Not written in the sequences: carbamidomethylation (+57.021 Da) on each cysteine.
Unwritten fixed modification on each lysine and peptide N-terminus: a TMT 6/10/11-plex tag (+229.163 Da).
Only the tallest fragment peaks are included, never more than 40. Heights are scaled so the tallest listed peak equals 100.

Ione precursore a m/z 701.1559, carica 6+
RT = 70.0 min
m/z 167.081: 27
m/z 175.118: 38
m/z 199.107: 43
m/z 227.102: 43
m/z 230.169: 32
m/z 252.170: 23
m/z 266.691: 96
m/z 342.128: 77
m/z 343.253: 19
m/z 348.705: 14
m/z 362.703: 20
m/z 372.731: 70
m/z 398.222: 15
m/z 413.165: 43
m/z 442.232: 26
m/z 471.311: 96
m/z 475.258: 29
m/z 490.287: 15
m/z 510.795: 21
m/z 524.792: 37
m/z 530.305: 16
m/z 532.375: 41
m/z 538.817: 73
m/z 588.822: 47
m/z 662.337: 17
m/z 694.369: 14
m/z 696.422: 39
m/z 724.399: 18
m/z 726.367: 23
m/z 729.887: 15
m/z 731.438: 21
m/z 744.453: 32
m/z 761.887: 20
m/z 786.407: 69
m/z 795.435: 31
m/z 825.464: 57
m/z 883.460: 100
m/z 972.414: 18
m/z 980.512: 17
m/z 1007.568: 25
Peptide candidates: {"M[Oxidation]LPHAPGVQM[Oxidation]QAIPEDAIPEES[Phospho]GDEDEDDPDKR": 0.90}
PTMs: oxidation on M1, oxidation on M10 and phosphorylation on S22 | Formula: C167[13C]8H276N43[15N]2O68PS2 | Calculated mass: 4200.8910 Da | Precursor mass error: +0.2 ppm | Backbone bonds with an ion: 12 of 32 | From protein: Histone deacetylase 1 (HDAC1, Q13547) | Residues: 372-404 | Residues whose order the peaks leave open: M1-L2, P3-H4, P6-G7, I13-D29, P30-D31
Ions assigned:
m/z 167.081: 27 ?
m/z 175.118: 38 y(1)
m/z 199.107: 43 ?
m/z 227.102: 43 ?
m/z 230.169: 32 tag ion
m/z 252.170: 23 ?
m/z 266.691: 96 y(2)++
m/z 342.128: 77 internal PED
m/z 343.253: 19 ?
m/z 348.705: 14 ?
m/z 362.703: 20 b(4)++
m/z 372.731: 70 y(4)++
m/z 398.222: 15 b(5)++
m/z 413.165: 43 internal PEDA
m/z 442.232: 26 ?
m/z 471.311: 96 ?
m/z 475.258: 29 b(7)++
m/z 490.287: 15 b(2)
m/z 510.795: 21 ?
m/z 524.792: 37 b(8)++
m/z 530.305: 16 ?
m/z 532.375: 41 y(2)
m/z 538.817: 73 ?
m/z 588.822: 47 b(9)++
m/z 662.337: 17 b(10)++
m/z 694.369: 14 ?
m/z 696.422: 39 ?
m/z 724.399: 18 b(4)
m/z 726.367: 23 b(11)++
m/z 729.887: 15 ?
m/z 731.438: 21 b(5)-CH4SO
m/z 744.453: 32 y(4)
m/z 761.887: 20 b(12)++
m/z 786.407: 69 ?
m/z 795.435: 31 b(5)
m/z 825.464: 57 ?
m/z 883.460: 100 ?
m/z 972.414: 18 y(15)-H3PO4++
m/z 980.512: 17 ?
m/z 1007.568: 25 ?

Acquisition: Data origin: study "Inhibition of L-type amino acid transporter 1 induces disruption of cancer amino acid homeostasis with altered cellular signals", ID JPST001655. The sample material stems from Homo sapiens. Experimental condition: material: biliary tract cancer cells; strain: KKU-100; time: 15 min; extract: Fe(III)-IMAC phosphopeptide enrichment. Proteolysis was carried out with trypsin. Acquired on Q Exactive.